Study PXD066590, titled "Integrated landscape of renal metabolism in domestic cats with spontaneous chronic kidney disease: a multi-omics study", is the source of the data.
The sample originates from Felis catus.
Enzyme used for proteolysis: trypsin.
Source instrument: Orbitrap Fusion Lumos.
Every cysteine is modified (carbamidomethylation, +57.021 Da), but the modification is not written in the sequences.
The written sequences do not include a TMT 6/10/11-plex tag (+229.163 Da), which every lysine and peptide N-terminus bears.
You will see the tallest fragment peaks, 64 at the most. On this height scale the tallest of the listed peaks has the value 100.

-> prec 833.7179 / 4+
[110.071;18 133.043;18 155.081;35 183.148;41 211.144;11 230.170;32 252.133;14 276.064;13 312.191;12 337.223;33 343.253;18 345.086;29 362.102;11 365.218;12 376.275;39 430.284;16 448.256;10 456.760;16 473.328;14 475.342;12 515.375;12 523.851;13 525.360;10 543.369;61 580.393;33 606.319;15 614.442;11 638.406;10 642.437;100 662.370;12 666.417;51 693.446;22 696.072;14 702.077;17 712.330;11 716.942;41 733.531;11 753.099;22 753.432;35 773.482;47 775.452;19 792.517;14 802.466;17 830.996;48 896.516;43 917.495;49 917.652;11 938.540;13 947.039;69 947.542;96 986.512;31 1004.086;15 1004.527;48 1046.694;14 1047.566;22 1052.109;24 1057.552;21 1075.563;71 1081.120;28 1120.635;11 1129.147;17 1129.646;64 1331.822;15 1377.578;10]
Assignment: LSLVCDSAPGPITMDLTGDLEALKK (prob. 0.99)
Calculated mass: 3330.8387 Da
Protein: Rho GDP dissociation inhibitor beta (ARHGDIB, A0ABI7ZW65)
Position in protein: 110-134
Taxon: Felis catus
Measured neutral mass: 3330.842 Da
Assigned peaks: 133.043: Imm-C(cam), 155.081: PG internal, 183.148: PI-CO internal, 211.144: PI internal, 230.170: whole tag, 252.133: PGP internal, 276.064: CD internal, 312.191: PIT internal, 343.253: b1, 365.218: PGPI internal, 376.275: y1, 430.284: b2, 515.375: a3, 523.851: y5(2+), 525.360: b3-H2O, 543.369: b3, 580.393: y6(2+), 614.442: a4, 642.437: b4, 666.417: y8(2+), 716.942: y9(2+), 733.531: y2, 753.099: y17(3+), 753.432: y17(3+) iso1, 773.482: y10(2+), 802.466: b5, 830.996: y11(2+), 896.516: y12(2+), 917.495: b6, 917.652: y4, 947.039: y13(2+), 947.542: y13(2+) iso1, 986.512: b7-H2O, 1004.527: b7, 1046.694: y5, 1047.566: a8, 1052.109: y15(2+), 1057.552: b8-H2O, 1075.563: b8, 1120.635: y17-NH3(2+), 1129.147: y17(2+), 1331.822: y8